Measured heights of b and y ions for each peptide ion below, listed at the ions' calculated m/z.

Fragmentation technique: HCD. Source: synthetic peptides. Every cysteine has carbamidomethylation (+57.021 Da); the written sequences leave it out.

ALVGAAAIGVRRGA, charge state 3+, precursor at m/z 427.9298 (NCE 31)
185.128 | 18% (b2)
303.178 | 2% (y3)
364.730 | 2% (y7^2)
400.248 | 4% (y8^2)
435.767 | 10% (y9^2)
471.286 | 12% (y10^2)
499.796 | 100% (y11^2)
549.331 | 78% (y12^2)
605.873 | 1% (y13^2)
615.369 | 1% (y6)

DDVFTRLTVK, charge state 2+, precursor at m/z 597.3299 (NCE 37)
147.113 | 53% (y1)
231.061 | 56% (b2)
246.181 | 18% (y2)
330.130 | 23% (b3)
347.229 | 7% (y3)
367.677 | 3% (b6^2)
432.769 | 12% (y7^2)
460.313 | 5% (y4)
477.198 | 2% (b4)
482.303 | 22% (y8^2)
539.816 | 9% (y9^2)
578.246 | 2% (b5)
616.414 | 10% (y5)
717.462 | 47% (y6)
734.347 | 18% (b6)
864.530 | 100% (y7)
948.479 | 30% (b8)
963.599 | 16% (y8)
1047.547 | 12% (b9)

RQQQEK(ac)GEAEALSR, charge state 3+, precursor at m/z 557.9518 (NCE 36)
175.119 | 18% (y1)
207.116 | 2% (b3^2)
262.151 | 19% (y2)
271.146 | 1% (b4^2)
285.167 | 17% (b2)
375.235 | 20% (y3)
413.226 | 28% (b3)
420.720 | 3% (b6^2)
446.272 | 68% (y4)
449.230 | 4% (b7^2)
501.764 | 2% (y9^2)
513.752 | 2% (b8^2)
541.284 | 30% (b4)
549.270 | 1% (b9^2)
575.315 | 54% (y5)
646.352 | 89% (y6)
670.327 | 66% (b5)
758.374 | 2% (y13^2)
775.394 | 23% (y7)
832.416 | 100% (y8)
840.432 | 22% (b6)
897.454 | 16% (b7)
1002.521 | 15% (y9)
1026.496 | 11% (b8)
1097.533 | 2% (b9)
1131.564 | 4% (y10)